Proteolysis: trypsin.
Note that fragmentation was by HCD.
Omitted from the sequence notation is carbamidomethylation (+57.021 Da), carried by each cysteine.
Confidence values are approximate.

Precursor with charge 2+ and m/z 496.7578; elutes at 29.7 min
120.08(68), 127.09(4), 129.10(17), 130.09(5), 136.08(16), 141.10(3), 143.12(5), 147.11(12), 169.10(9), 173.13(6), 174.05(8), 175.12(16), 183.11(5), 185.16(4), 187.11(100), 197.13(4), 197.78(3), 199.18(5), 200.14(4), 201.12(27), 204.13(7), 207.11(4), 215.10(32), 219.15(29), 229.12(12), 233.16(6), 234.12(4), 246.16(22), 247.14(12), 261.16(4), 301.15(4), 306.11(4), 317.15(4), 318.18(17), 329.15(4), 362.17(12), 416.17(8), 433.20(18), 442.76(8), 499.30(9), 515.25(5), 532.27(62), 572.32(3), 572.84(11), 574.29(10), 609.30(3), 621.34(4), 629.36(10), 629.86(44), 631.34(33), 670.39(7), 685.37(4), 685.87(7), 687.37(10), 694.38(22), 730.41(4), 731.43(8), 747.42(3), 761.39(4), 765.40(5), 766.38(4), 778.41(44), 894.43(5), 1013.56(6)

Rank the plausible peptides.
DVFVVDNGK
Match probability: 99%

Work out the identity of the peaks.
imm(F) = 120.08; y1-H2O = 129.10; y1-NH3 = 130.09; y1 = 147.11; a2 = 187.11; y2 = 204.13; b2 = 215.10; y3-NH3 = 301.15; y3 = 318.18; int(VDN) = 329.15; b3 = 362.17; y4-NH3 = 416.17; y4 = 433.20; y5-NH3 = 515.25; y5 = 532.27; y6 = 631.34; y7-NH3 = 761.39; y7 = 778.41

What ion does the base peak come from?
That peak, m/z 187.11, is a2: the first 2 residues (DV), charge 1+, minus CO.

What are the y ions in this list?
y1, y2, y3, y4, y5, y6 and y7.

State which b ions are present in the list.
b2 and b3.